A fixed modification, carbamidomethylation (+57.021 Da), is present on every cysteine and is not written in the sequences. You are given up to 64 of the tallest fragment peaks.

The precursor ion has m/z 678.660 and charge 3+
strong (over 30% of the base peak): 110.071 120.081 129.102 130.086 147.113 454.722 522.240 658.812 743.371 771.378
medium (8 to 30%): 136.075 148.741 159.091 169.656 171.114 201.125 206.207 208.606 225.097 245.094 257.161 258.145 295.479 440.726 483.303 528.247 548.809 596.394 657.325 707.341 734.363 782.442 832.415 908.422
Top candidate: [-17.0265]-QDRFAGLHFFNPVPMM[+15.9949]K (0.50) / [-17.0265]-QDRFAGLHFFNPVPM[+15.9949]MK (0.50)
Too few site-determining ions to place the modification firmly.
Peak labels for the first candidate: 454.722: b8++ | 110.071: imm H | 658.812: b11++ | 147.113: y1+ | 522.240: y4+ | 771.378: b7+ | 120.081: imm F | 129.102: y1-H2O+ | 130.086: y1-NH3+ | 657.325: precursor-CH4SO+++ | 908.422: b8+ | 707.341: b12++ | 832.415: y7+ | 528.247: b9++ | 171.114: int GL

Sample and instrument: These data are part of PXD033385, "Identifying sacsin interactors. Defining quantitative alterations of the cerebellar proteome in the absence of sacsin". Species in the dataset: Homo sapiens and Mus musculus. Mouse cerebellum lysed in 8 M urea, in-solution trypsin digestion, label-free nLC-ESI-MS/MS on Orbitrap Exploris 480; sacsin immunoprecipitation eluates from differentiated SH-SY5Y cells analysed on Q Exactive HF. Experimental condition: strain: C57BL/6; material: cerebellum; genotype: Sacs knockout; extract: whole tissue lysate (8 M urea); method: Orbitrap Exploris 480. Cleavage enzyme: trypsin. MS2 fragmentation method: HCD.